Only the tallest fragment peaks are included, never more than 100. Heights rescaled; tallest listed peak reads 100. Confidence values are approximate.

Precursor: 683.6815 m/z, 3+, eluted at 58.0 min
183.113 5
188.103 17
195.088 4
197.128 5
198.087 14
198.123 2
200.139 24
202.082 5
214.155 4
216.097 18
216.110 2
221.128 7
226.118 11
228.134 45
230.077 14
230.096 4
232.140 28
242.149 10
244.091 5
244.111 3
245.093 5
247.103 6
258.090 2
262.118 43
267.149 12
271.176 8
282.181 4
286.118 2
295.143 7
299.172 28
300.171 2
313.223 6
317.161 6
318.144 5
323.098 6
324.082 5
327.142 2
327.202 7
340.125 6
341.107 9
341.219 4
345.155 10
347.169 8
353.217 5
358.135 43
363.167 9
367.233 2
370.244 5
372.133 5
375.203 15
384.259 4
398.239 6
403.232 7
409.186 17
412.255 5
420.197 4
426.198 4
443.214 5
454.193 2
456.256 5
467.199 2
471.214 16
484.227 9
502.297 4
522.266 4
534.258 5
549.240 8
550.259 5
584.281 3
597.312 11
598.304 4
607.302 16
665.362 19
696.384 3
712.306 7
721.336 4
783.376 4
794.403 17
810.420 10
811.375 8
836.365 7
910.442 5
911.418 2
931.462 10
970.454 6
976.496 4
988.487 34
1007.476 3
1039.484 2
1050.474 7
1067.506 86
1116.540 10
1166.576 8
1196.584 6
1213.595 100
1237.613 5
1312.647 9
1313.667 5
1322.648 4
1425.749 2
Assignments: [(188.103, "a2"), (198.087, "b2-18"), (216.097, "b2"), (327.202, "int. NIV"), (345.155, "b3-18"), (363.167, "b3"), (375.203, "int. FNI"), (403.232, "y3"), (409.186, "int. FFN"), (420.197, "int. PQGH"), (502.297, "y4"), (549.240, "int. PQGHE"), (550.259, "y9-17(2+)"), (607.302, "y10(2+)"), (665.362, "y5"), (712.306, "int. PQGHEY"), (794.403, "y6"), (931.462, "y7"), (988.487, "y8"), (1116.540, "y9"), (1213.595, "y10"), (1237.613, "b11-18"), (1312.647, "y11"), (1425.749, "y12")]
Proposed peptides: {"NTFFNIVPQGHEYVVER": "99%"}
Modified residues: none
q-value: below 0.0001
Protein: Stomatin-like protein (LMXM_05_1040, E9AKL0)
Organism: Leishmania mexicana
Residues whose order the peaks leave open: N1-T2, F4-N5, V15-R17
Likely co-fragmented peptide: NDQLIGGLAVPC[Carbamidomethyl]NVLHDGR, charge 3, m/z 683.35; its peaks: b2 230.077, y2 232.140, y3 347.169, b3 358.135, y4 484.227, y5 597.312, y7 810.420, y8 970.454, y9 1067.506, y10 1166.576

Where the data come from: Origin (species): Leishmania mexicana MHOM/GT/2001/U1103. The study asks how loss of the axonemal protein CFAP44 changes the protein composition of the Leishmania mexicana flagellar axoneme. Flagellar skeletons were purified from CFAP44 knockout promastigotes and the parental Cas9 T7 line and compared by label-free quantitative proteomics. Proteins were subjected to digestion with trypsin. Run on Q Exactive, fragmented with HCD.